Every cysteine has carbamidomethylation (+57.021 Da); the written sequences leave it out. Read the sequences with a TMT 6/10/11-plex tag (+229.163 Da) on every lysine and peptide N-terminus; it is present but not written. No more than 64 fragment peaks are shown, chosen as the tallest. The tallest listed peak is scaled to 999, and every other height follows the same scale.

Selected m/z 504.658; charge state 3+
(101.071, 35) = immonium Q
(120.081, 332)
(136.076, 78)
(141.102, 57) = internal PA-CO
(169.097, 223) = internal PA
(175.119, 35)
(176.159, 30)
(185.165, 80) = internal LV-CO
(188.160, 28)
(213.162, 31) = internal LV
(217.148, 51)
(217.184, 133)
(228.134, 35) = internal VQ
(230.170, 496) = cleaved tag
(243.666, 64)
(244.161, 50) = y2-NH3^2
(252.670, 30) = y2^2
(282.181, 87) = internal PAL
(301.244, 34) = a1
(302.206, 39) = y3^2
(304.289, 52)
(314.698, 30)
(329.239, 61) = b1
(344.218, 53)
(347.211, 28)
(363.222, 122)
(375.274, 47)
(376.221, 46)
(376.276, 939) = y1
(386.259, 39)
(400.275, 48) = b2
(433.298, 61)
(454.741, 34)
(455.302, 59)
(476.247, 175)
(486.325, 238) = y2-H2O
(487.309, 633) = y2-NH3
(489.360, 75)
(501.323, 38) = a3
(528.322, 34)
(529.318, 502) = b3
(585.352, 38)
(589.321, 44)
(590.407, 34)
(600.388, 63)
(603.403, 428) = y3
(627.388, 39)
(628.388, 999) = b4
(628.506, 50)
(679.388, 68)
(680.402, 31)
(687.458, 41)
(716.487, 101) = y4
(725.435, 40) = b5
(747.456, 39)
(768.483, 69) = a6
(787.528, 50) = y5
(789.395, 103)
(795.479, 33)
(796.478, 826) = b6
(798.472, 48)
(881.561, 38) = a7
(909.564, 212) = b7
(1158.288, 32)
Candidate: VAEVPALVQK, firm, 99%
Elemental formula: C64[13C]8H124N14[15N]2O18 | Monoisotopic mass: 1510.9489 Da | Cleavages seen: 9 of 9 | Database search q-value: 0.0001 | Residues the ladder does not order: none

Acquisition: Derived from Rattus norvegicus. Recorded for this sample: material: adenohypophysis; multiplexed conditions: negative control and GnRH (gonadorelin) treated. Digestion enzyme: trypsin. Instrument and fragmentation method: Q Exactive HF, HCD.